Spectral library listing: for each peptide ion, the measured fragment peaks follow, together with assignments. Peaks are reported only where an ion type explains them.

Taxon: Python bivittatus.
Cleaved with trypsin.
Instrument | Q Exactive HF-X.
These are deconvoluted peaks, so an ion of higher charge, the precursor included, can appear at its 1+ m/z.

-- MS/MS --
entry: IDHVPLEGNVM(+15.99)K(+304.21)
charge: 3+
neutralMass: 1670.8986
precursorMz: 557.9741
M/Z            intensity [%]  ion
--------------------------------------------
110.0717       69             Imm-H
305.2145       28             cleaved tag
340.1872       9              int(PLE)
348.1664       16             b3-H2O
349.2150       7              y3^2+
352.1616       7              int(DHV)
366.1772       99             b3
437.2505       19             a4
447.2357       6              b4-H2O
451.3201       100            y1
465.2459       50             b4
511.2514       16             int(PLEGN)
534.3571       90             y2-CH4SO
598.3555       58             y2
610.3202       7              int(PLEGNV)
633.4255       17             y3-CH4SO
675.3828       12             b6
804.4254       9              b7
861.4480       7              b8
975.4885       22             b9
Conf.: almost certain

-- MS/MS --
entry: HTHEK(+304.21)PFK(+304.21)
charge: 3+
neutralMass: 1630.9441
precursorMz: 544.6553
M/Z            intensity [%]  ion
--------------------------------------------
110.0717       100            Imm-H
211.1190       9              a2
221.1034       7              b2-H2O
239.1139       53             b2
249.0985       5              int(HE-H2O)
267.1092       9              int(HE)
305.2145       27             cleaved tag
368.1563       12             int(THE)
451.3201       23             y1
465.2858       5              y6^3+
477.2211       3              a4
487.2050       6              b4-H2O
505.2139       5              b4
562.3524       8              int(EK(+304.21))
598.3886       10             y2
681.3990       13             int(HEK(+304.21)-H2O)
695.4412       86             y3
699.4115       7              int(HEK(+304.21))
747.9504       10             y7^2+
919.5060       11             b5-H2O
937.5164       12             b5
1127.7430      26             y4
1256.7854      17             y5
1393.8444      20             y6
Conf.: almost certain